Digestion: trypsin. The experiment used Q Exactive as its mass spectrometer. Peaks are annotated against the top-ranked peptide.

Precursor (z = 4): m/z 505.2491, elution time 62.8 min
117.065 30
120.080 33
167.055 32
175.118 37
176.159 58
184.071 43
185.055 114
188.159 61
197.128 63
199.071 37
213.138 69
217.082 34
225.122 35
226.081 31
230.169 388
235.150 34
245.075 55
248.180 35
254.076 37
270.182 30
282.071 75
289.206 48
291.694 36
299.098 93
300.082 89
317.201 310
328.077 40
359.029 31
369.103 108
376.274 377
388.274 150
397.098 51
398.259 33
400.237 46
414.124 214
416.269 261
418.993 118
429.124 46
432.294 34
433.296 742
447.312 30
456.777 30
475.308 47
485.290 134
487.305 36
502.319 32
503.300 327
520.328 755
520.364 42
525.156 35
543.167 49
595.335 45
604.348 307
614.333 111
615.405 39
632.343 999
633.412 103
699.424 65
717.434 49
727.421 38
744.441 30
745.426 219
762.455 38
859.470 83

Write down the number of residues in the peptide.
Length: 14 residues.

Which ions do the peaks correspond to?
{"y(1) +K(tmt)": 376.27, "y(2) +G": 433.30, "y(3) +S": 520.33, "y(4) +L": 633.41, "y(5) +E": 762.46, "b(1) +(tmt)-S": 317.20, "b(2) +V": 416.27, "b(3) +S": 503.30, "b(4) +E": 632.34, "b(5) +I": 745.43, "b(6) +N": 859.47, "y(3)-H2O": 502.32, "y(4)-H2O": 615.41, "y(5)-H2O": 744.44, "b(2)-H2O": 398.26, "b(3)-H2O": 485.29, "b(4)-H2O": 614.33, "b(5)-H2O": 727.42, "a(1)": 289.21, "a(2)": 388.27, "a(3)": 475.31, "a(4)": 604.35, "a(5)": 717.43, "int(SE-H2O)": 199.07, "int(SE)": 217.08, "int(DE)": 245.08, "cleaved tag": 230.17}

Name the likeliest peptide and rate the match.
(tmt)-SVSEINS(ph)DDELSGK(tmt) [very strong, 99%]